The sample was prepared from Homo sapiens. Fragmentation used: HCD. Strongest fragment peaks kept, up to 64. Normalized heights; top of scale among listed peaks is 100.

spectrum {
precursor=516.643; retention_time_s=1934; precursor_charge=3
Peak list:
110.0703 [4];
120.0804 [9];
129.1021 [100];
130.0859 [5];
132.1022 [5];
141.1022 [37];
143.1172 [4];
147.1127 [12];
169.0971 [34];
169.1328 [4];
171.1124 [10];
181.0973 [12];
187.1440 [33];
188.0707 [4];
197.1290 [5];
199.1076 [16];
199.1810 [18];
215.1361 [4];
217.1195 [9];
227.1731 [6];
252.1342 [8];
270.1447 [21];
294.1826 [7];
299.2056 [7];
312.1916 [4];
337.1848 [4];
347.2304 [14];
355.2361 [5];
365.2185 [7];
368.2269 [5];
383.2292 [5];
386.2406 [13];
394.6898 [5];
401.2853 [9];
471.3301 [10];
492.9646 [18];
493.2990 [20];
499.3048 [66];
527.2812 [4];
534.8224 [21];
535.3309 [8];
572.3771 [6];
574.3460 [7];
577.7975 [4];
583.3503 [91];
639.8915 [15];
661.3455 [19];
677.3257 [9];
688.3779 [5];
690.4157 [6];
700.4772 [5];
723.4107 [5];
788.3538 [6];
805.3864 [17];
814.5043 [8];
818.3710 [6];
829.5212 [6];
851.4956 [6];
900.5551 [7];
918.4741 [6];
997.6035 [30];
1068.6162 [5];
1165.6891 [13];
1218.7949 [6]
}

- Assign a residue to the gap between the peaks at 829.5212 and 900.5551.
  A residue mass of 71.0371, that of alanine (A), matches the observed gap of 71.0339.

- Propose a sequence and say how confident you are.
  APTIPAPAEKTPVKK
Match confidence: 0.99
Alternatives: none in contention

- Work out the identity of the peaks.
  y1-H2O: 129.1021
y1-NH3: 130.0859
a2: 141.1022
y1: 147.1127
b2: 169.0971
PV-CO internal: 169.1328
PT-CO internal: 171.1124
PT-H2O internal: 181.0973
PV internal: 197.1290
PT internal: 199.1076
b3-H2O: 252.1342
b3: 270.1447
PTI-H2O internal: 294.1826
PTI internal: 312.1916
PAPA internal: 337.1848
a4: 355.2361
b4-H2O: 365.2185
b4: 383.2292
y4: 471.3301
y14³⁺: 492.9646
y14³⁺ iso1: 493.2990
y9²⁺: 499.3048
PAEKT internal: 527.2812
y10²⁺: 534.8224
y5: 572.3771
y11-H2O²⁺: 574.3460
y11²⁺: 583.3503
y12²⁺: 639.8915
y13²⁺: 690.4157
y6: 700.4772
y7: 829.5212
y8: 900.5551
y9: 997.6035
y11: 1165.6891